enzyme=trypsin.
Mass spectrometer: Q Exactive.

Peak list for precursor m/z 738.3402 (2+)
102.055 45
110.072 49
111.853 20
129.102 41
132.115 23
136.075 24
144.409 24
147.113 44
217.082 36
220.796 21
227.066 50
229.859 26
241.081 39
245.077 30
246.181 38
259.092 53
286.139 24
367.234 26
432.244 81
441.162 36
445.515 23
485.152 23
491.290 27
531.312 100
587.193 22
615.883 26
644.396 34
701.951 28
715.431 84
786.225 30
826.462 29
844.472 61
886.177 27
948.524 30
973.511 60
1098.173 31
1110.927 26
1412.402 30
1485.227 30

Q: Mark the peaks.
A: 147.11 -> y1+ +K, 246.18 -> y2+ +V, 432.24 -> y4+ +GE, 531.31 -> y5+ +V, 644.40 -> y6+ +L, 715.43 -> y7+ +A, 844.47 -> y8+ +E, 973.51 -> y9+ +E, 245.08 -> b2+ +ED, 129.10 -> y1-H2O+, 826.46 -> y8-H2O+, 227.07 -> b2-H2O+, 485.15 -> b4-H2O+, 102.06 -> a1+, 217.08 -> a2+, 241.08 -> internal EE-H2O, 259.09 -> internal EE, 286.14 -> internal VGE

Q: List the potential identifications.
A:
1) EDEEEEALVGEVK (0.99)